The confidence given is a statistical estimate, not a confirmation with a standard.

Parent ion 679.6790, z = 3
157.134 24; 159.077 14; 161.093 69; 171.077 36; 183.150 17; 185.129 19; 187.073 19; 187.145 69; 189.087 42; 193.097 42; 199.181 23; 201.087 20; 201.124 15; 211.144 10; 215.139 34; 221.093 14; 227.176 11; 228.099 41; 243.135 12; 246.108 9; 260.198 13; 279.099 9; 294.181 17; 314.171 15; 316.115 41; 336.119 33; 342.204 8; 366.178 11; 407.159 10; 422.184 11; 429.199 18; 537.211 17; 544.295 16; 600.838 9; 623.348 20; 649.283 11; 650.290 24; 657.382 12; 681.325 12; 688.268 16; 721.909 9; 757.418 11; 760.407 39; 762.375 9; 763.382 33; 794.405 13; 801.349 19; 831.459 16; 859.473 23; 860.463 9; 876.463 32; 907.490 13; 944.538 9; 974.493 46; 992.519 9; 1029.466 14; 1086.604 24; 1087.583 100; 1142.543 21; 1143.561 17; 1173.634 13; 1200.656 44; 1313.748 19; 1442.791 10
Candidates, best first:
- STGYDAELILDVHSELFK 0.99
Formula: C92H141N21O31 | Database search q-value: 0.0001 | Residues whose order the peaks leave open: S1-T2, Y4-D5, S14-L16, F17-K18
Labelled peaks: {"294.181": "y2", "623.348": "y5", "760.407": "y6", "859.473": "y7", "974.493": "y8", "1087.583": "y9", "544.295": "y9++", "1200.656": "y10", "600.838": "y10++", "1313.748": "y11", "657.382": "y11++", "1442.791": "y12", "721.909": "y12++", "757.418": "y13++", "189.087": "b2", "246.108": "b3", "171.077": "b2-H2O", "228.099": "b3-H2O", "161.093": "a2", "159.077": "internal TG", "187.073": "internal DA", "193.097": "internal GY-CO", "199.181": "internal LI-CO", "201.087": "internal AE", "215.139": "internal EL-CO", "221.093": "internal GY", "227.176": "internal LI", "243.135": "internal EL", "279.099": "internal YD", "314.171": "internal AEL", "316.115": "internal DAE", "336.119": "internal GYD", "342.204": "internal ILD", "407.159": "internal GYDA", "429.199": "internal DAEL"}

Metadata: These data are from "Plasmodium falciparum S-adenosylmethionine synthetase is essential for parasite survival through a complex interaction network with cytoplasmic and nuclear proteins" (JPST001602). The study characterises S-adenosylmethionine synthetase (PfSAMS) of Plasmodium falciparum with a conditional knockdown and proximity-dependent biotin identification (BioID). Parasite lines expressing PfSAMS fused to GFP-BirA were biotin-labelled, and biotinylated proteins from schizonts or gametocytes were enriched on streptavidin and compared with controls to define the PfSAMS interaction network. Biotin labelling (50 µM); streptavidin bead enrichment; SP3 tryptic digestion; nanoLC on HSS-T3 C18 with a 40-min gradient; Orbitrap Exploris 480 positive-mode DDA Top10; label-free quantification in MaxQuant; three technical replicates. Sample conditions: organism: Plasmodium falciparum; strain: NF54; extract: streptavidin pull-down of biotinylated proteins; method: nanoLC-MS/MS Orbitrap Exploris 480 DDA positive mode. The enzyme used for digestion was trypsin. Ions fragmented via HCD.